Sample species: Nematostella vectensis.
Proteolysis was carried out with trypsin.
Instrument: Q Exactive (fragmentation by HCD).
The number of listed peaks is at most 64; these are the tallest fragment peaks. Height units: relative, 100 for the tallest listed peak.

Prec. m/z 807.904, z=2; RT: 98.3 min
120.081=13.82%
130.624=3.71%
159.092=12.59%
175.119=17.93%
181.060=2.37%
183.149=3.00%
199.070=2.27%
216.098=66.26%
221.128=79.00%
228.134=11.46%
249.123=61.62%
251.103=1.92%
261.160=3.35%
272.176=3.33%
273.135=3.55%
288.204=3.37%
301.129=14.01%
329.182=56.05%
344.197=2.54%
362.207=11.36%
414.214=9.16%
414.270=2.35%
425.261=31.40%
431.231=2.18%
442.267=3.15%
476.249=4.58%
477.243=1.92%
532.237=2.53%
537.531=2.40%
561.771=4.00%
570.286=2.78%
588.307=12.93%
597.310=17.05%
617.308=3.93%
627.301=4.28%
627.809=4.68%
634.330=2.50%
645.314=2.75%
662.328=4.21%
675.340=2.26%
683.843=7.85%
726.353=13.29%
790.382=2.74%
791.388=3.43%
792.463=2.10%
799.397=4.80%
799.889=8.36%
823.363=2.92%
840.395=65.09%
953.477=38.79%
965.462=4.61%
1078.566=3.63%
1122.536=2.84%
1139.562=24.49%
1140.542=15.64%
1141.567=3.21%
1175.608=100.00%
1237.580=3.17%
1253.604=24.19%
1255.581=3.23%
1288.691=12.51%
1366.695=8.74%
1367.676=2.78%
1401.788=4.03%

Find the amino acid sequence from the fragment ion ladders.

At charge 2+, a precursor m/z of 807.904 gives a neutral mass of 1613.793 Da.

Start at 19.018 (water plus a proton) and follow the y series from the C-terminus:
y1 175.119: +156.101 = R
y2 288.204: +113.085 = L/I
y3 425.261: +137.057 = H
y5 597.310: +172.049 = a gap that may be D + G (this step gives no order)
y6 726.353: +129.043 = E
y7 840.395: +114.042 = N
y8 953.477: +113.082 = L/I
y9 1139.562: +186.085 = W
y10 1253.604: +114.042 = N
y11 1366.695: +113.091 = L/I
Remaining mass between the last y ion and MH+: 248.11 = a gap that may be F + T (this step gives no order)

b ladder, read from the N-terminal end, beginning with a proton (1.007):
b2 249.123: +248.116 = a gap that may be F + T (this step gives no order)
b3 362.207: +113.084 = L/I
b4 476.249: +114.042 = N
b5 662.328: +186.079 = W

Together the steps give (248.116 Da)LNWLNE(172.049 Da)HLR, with each open stretch written as its mass. L = Leu or Ile.

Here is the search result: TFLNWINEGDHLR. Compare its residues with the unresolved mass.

248.116 = TF (calculated 248.116)
172.049 = GD (calculated 172.048)
The peptide's calculated mass is 1613.795 Da.

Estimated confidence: confident
Fragment assignments:
mz,ion
120.08,imm F
159.09,imm W
175.12,y1
221.13,a2
228.13,internal LN
249.12,b2
261.16,internal FL
273.14,internal NW-CO
288.20,y2
301.13,internal NW
344.20,b3-H2O
362.21,b3
414.21,internal LNW
425.26,y3
476.25,b4
477.24,y8++
561.77,y9-NH3++
570.29,y9++
597.31,y5
627.30,y10++
634.33,a5
662.33,b5
675.34,y11-NH3++
683.84,y11++
726.35,y6
799.40,p-NH3++
823.36,y7-NH3
840.40,y7
953.48,y8
1122.54,y9-NH3
1139.56,y9
1253.60,y10
1366.70,y11